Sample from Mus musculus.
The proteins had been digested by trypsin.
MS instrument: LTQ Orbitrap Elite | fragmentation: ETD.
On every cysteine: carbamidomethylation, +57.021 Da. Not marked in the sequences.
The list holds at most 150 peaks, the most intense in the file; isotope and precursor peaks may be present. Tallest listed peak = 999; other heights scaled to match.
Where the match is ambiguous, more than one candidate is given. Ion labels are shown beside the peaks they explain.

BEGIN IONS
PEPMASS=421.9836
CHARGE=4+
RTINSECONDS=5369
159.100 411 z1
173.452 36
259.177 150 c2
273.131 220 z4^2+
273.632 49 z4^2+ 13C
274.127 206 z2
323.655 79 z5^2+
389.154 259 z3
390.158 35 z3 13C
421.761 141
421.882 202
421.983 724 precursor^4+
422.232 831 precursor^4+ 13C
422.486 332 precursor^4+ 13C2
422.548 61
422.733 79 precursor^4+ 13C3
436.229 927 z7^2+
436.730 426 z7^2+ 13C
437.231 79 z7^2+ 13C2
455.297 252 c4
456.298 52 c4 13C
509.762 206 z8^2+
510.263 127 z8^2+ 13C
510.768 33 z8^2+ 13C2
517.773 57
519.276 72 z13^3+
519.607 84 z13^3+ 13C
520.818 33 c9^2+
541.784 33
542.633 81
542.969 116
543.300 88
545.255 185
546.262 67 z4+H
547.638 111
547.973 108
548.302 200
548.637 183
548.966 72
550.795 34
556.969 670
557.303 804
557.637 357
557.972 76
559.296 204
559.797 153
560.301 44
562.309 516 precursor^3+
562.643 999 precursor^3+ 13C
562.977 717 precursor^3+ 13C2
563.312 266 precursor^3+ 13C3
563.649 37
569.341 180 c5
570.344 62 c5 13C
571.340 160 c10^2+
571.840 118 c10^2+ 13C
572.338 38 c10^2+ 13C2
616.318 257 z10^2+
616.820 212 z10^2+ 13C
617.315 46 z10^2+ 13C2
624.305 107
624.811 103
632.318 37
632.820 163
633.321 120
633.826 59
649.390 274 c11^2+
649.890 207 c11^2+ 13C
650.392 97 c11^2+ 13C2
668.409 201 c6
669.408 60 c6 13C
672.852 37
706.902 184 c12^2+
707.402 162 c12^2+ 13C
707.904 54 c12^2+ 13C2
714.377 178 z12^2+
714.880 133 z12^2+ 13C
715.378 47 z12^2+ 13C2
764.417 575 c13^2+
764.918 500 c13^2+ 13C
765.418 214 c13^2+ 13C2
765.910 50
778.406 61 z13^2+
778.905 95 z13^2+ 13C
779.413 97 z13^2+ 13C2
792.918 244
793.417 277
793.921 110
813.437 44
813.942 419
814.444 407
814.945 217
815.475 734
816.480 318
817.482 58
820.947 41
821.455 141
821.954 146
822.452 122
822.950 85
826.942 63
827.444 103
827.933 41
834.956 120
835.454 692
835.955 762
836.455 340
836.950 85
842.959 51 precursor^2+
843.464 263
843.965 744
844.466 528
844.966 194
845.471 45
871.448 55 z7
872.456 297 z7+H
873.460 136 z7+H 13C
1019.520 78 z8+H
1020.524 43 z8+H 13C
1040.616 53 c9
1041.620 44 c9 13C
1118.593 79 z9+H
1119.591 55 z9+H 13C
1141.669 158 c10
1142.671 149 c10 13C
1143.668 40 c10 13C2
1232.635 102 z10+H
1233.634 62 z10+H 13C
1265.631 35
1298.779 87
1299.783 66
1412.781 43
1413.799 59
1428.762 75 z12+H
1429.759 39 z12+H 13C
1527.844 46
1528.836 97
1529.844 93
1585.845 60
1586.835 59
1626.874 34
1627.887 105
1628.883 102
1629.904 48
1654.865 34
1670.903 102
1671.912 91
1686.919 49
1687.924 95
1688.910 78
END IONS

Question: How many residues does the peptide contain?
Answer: Length: 14 residues.

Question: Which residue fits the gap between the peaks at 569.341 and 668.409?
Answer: The step is 99.068; valine (V) has residue mass 99.068 and matches it.

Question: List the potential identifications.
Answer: LQVPNVFKPTRDDR (99%)

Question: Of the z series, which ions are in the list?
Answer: z1, z2, z3, z4, z5, z7, z8, z10, z12 and z13.